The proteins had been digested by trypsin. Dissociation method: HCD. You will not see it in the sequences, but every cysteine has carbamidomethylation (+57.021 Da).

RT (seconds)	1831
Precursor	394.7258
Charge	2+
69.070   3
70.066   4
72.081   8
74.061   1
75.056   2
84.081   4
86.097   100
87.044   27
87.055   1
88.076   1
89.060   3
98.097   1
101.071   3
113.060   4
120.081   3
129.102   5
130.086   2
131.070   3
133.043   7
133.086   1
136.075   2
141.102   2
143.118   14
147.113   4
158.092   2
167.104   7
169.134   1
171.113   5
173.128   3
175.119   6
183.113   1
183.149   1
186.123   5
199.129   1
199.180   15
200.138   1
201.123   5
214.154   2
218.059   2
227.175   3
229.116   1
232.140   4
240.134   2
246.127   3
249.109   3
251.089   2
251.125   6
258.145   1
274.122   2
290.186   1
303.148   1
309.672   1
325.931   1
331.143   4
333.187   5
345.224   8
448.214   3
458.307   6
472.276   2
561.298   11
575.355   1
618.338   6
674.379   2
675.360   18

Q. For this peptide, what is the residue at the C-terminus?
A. Arginine (R)

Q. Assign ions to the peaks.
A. y1 175.119 | y2 232.140 | y3 345.224 | y4 458.307 | y5 618.338 | y5++ 309.672 | y6 675.360 | b2 171.113 | b3 331.143 | y1-NH3 158.092 | a2 143.118 | a3 303.148 | internal II-CO 199.180 | internal GC 218.059 | internal II 227.175 | internal CI-CO 246.127 | internal CI 274.122 | imm L/I 86.097 | imm C(cam) 133.043

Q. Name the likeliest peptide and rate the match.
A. IGCIIGR (confidence 0.98)

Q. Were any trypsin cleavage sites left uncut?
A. Missed cleavages: none.

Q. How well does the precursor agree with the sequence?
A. The mass error is -0.5 ppm, as the calculated m/z is 394.7260.

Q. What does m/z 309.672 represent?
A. The peak at m/z 309.672 comes from y5++, that is, the last 5 residues (CIIGR), charge 2+.